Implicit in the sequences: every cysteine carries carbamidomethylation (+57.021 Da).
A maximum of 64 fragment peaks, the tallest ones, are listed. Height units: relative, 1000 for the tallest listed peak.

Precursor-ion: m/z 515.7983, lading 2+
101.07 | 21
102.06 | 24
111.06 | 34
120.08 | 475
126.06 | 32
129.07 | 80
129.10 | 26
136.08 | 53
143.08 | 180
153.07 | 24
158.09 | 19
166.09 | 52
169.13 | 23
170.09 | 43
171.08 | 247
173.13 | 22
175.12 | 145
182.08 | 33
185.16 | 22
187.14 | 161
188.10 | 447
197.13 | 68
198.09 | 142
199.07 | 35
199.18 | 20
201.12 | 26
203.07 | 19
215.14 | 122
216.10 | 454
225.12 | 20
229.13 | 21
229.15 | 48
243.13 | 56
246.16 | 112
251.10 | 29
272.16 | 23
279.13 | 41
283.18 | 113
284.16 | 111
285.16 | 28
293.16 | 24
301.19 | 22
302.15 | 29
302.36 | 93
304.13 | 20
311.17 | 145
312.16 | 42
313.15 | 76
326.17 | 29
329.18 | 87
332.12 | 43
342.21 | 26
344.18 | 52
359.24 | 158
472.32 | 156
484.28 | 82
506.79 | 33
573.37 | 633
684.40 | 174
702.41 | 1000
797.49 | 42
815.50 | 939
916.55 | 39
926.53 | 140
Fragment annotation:
m/z 175.12: y1
m/z 246.16: y2
m/z 359.24: y3
m/z 472.32: y4
m/z 573.37: y5
m/z 702.41: y6
m/z 815.50: y7
m/z 916.55: y8
m/z 216.10: b2
m/z 329.18: b3
m/z 158.09: y1-NH3
m/z 229.13: y2-NH3
m/z 342.21: y3-NH3
m/z 684.40: y6-H2O
m/z 797.49: y7-H2O
m/z 198.09: b2-H2O
m/z 199.07: b2-NH3
m/z 311.17: b3-H2O
m/z 312.16: b3-NH3
m/z 188.10: a2
m/z 301.19: a3
m/z 506.79: precursor-H2O²⁺
m/z 187.14: internal TL-CO
m/z 197.13: internal TL-H2O
m/z 215.14: internal TL
m/z 225.12: internal LE-H2O
m/z 243.13: internal LE
m/z 326.17: internal TLE-H2O
m/z 344.18: internal TLE
m/z 102.06: imm E
Possible identities:
1. NTLETLLAR | firm, 99%
Formula: C44H79N13O15; Theoretical neutral mass: 1029.5819 Da; Precursor neutral mass: 1029.582 Da; Residues whose order the peaks leave open: none

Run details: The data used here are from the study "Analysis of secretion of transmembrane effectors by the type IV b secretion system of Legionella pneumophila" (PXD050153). The sample under study is from Legionella pneumophila. Digested with trypsin. Instrument and fragmentation method: Q Exactive, HCD.